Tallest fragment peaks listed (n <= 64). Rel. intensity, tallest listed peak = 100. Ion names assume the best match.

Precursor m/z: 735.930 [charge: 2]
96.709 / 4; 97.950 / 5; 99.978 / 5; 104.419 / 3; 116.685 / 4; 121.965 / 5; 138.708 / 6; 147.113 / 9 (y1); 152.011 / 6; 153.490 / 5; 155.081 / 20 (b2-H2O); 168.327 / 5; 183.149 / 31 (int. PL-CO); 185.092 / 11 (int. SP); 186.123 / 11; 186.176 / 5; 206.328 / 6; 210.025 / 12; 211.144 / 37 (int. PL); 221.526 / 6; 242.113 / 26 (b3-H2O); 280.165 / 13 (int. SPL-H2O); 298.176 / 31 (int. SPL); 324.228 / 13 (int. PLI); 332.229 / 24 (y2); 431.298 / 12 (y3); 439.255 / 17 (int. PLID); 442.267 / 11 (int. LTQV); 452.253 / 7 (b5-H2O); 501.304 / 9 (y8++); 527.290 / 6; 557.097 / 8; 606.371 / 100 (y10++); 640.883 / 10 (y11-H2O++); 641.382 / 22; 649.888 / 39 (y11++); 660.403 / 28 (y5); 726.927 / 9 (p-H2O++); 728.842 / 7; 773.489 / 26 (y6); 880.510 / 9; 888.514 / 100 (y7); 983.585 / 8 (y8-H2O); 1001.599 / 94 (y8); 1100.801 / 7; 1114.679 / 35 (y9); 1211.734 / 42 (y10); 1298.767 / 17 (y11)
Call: ATSPLIDLTQVK[Carbamidomethyl]K
Certainty: highly likely
Molecular formula: C65H115N17O21 | Matched intensity: 84% | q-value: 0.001 | Measured neutral mass: 1469.845 Da

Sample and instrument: Sample species: Prevotella intermedia ATCC 25611 = DSM 20706. The sample: strain: ATCC 25611. Digestion of the proteins employed trypsin. Mass spectrometer used: Orbitrap Fusion Lumos.